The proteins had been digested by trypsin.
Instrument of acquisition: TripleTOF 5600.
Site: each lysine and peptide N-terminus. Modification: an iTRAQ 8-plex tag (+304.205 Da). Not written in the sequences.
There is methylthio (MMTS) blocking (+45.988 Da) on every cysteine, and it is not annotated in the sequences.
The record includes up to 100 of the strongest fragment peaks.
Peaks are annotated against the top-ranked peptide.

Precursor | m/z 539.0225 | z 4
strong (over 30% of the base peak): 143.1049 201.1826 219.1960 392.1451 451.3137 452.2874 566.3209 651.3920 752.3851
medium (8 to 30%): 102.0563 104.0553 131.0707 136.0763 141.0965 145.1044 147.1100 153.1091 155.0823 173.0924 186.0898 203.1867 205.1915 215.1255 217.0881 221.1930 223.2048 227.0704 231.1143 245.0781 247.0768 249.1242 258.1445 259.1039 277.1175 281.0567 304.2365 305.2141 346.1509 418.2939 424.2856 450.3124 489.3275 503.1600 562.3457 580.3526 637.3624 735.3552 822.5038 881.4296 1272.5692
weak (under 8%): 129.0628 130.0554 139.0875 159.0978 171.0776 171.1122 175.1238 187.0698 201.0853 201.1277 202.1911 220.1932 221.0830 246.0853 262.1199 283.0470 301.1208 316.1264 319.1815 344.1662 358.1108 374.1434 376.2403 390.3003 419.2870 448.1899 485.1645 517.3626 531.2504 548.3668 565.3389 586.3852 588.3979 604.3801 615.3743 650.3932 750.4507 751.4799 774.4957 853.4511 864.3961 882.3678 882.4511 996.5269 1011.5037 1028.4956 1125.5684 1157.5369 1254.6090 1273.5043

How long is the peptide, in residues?
13 residues long.

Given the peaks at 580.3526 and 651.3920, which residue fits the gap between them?
Observed 71.0394, residue mass 71.0371, matched to alanine (A).

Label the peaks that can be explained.
immonium M 104.0553, intact tag 305.2141, int DEF 392.1451, a1 424.2856, y1 451.3137, b1 452.2874, y2-18 562.3457, b2 566.3209, y2 580.3526, b3 637.3624, y3 651.3920, b4-17 735.3552, b4 752.3851, b5-17 864.3961, b5 881.4296, y6 996.5269, b6 1028.4956, y7 1125.5684, b7 1157.5369, b8 1272.5692

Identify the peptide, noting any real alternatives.
FNADEFEDMVAEK
How sure: very strong

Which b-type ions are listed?
b1, b2, b3, b4, b5, b6, b7 and b8.

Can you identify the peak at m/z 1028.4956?
Assignment for m/z 1028.4956: b6, i.e. the first 6 residues (FNADEF), charge 1+.